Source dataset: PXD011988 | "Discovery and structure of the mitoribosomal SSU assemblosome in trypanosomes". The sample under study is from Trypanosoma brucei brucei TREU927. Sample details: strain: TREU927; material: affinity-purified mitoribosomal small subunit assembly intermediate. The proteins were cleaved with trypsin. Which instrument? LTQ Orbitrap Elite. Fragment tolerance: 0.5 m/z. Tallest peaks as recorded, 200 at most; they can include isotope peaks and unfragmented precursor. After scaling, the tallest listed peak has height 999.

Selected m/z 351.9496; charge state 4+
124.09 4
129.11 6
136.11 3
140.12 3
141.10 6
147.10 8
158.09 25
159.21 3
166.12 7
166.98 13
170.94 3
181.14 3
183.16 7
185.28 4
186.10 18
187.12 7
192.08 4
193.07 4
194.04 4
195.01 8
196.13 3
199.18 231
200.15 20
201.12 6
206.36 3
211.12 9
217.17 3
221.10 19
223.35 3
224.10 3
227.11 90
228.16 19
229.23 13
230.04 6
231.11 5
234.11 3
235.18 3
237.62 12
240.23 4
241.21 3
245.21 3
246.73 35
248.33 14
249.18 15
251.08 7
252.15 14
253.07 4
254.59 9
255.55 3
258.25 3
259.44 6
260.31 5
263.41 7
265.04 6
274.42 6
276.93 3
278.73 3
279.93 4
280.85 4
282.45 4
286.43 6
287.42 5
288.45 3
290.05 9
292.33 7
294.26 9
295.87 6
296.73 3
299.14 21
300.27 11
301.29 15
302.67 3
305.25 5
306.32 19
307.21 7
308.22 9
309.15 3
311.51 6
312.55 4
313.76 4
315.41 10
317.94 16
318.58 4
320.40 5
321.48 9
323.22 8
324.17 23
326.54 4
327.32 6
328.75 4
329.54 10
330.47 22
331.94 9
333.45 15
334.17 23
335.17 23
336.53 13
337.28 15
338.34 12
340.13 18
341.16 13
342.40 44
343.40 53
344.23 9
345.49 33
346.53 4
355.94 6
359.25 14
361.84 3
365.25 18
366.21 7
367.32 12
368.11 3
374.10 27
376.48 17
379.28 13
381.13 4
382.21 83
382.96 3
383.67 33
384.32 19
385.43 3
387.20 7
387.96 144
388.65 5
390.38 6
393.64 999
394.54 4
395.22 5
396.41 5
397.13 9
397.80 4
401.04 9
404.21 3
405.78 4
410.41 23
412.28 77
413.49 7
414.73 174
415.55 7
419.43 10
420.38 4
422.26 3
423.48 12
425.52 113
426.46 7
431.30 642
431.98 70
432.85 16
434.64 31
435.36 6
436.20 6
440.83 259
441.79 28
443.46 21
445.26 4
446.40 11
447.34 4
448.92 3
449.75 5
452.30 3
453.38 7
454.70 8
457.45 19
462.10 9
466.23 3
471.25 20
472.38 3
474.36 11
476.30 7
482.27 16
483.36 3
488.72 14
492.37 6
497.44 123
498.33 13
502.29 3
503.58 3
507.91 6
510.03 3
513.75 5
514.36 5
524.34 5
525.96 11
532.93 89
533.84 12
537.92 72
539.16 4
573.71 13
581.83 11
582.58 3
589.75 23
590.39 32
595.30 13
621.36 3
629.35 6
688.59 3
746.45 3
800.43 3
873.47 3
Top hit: LINALNHHIMTK
Confidence in the match: near certain, 99%
Mods: none | Theoretical neutral mass: 1403.7707 Da | Precursor error: -1.0 ppm | Intensity explained: 53% | Bonds covered: 7 of 11 | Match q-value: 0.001 | Protein: RNA-editing complex protein MP42 (Tb08.12O16.180, D6XMN0) | Location: 62-73 | Neutral mass: 1403.769 Da
Peak assignments: 393.64 = y10^3+, 431.30 = y11^3+, 440.83 = y7^2+, 199.18 = a2, 497.44 = y8^2+, 227.11 = b2, 532.93 = y9^2+, 412.28 = b4, 246.73 = y4^2+, 383.67 = y6^2+, 589.75 = y10^2+, 324.17 = b3-NH3